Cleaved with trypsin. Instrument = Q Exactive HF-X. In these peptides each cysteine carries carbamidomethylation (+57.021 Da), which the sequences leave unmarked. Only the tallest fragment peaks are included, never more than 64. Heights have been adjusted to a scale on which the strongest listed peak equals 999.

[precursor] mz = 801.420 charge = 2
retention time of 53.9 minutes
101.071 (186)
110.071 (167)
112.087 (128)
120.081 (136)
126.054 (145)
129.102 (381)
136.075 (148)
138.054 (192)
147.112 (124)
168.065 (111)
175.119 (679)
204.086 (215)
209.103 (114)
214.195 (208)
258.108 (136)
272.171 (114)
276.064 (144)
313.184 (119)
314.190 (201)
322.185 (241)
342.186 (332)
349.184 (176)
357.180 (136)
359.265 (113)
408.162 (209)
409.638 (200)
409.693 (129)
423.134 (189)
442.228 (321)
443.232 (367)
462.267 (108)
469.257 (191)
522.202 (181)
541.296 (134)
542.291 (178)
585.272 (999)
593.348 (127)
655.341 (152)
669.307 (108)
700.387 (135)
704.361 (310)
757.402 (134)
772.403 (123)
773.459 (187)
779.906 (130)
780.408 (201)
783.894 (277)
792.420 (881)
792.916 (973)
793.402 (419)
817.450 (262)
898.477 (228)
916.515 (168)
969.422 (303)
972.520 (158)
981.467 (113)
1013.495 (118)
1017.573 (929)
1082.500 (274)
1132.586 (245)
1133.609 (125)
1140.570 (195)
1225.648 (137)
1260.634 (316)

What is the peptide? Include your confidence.
AGGRQDTVINQISSR, 99%

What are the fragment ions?
585.272: b6 | 792.916: p-NH3 2+ | 1017.573: y9 | 792.420: p-H2O 2+ | 175.119: y1 | 342.186: b4 | 1260.634: y11 | 704.361: y6 | 817.450: y7 | 1132.586: y10 | 898.477: b9 | 314.190: a4 | 1140.570: b11 | 101.071: a2 | 349.184: y3 | 916.515: y8 | 757.402: y14-NH3 2+ | 112.087: imm R-NH3 | 669.307: b7-NH3 | 462.267: y4